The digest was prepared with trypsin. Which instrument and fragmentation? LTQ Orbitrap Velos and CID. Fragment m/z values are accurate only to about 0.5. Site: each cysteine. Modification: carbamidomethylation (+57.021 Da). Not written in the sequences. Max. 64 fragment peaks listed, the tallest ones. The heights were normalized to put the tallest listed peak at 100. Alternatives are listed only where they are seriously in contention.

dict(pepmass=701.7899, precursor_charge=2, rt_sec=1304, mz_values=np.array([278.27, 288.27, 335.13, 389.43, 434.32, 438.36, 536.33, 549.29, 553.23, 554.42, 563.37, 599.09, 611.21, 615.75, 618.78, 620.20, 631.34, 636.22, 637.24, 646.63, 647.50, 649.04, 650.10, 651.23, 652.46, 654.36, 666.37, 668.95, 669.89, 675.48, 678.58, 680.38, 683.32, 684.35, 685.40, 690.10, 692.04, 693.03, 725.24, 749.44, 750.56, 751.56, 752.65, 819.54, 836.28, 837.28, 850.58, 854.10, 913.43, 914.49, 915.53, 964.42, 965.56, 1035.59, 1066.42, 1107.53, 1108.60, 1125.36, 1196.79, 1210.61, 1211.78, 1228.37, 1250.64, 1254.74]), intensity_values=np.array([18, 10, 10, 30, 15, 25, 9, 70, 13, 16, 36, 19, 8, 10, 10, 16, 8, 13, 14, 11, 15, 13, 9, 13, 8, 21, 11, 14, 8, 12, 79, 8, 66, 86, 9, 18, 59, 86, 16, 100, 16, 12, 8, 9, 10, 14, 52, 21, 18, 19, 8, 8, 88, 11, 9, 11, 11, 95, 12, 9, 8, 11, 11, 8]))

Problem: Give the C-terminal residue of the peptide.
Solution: That is arginine (R).

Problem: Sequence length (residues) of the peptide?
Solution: Residues: 11.

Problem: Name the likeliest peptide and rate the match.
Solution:
  YNCDTAECTLR - 0.99

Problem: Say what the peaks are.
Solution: y_2 (288.27) | y_3 (389.43) | y_4 (549.29) | y_5 (678.58) | y_6 (749.44) | y_7 (850.58) | y_8 (965.56) | y_9 (1125.36) | y_9^2+ (563.37) | b_2 (278.27) | b_3 (438.36) | b_4 (553.23) | b_5 (654.36) | b_6 (725.24) | y_9-H2O (1107.53) | b_4-NH3 (536.33) | b_5-H2O (636.22) | b_5-NH3 (637.24) | b_7-H2O (836.28) | b_10-H2O (1210.61) | prec-H2O^2+ (693.03) | y_6 isotope (750.56) | b_10-H2O isotope (1211.78)

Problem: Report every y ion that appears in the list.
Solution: y2, y3, y4, y5, y6, y7, y8 and y9.

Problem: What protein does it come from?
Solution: Extracellular serine-rich protein (BN1708_008869, A0A0G4N8T0), residues 559 to 569 (other genes whose proteins hold it: 4).

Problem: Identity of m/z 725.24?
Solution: The m/z 725.24 peak is b_6, meaning the first 6 residues (YNCDTA), charge 1+.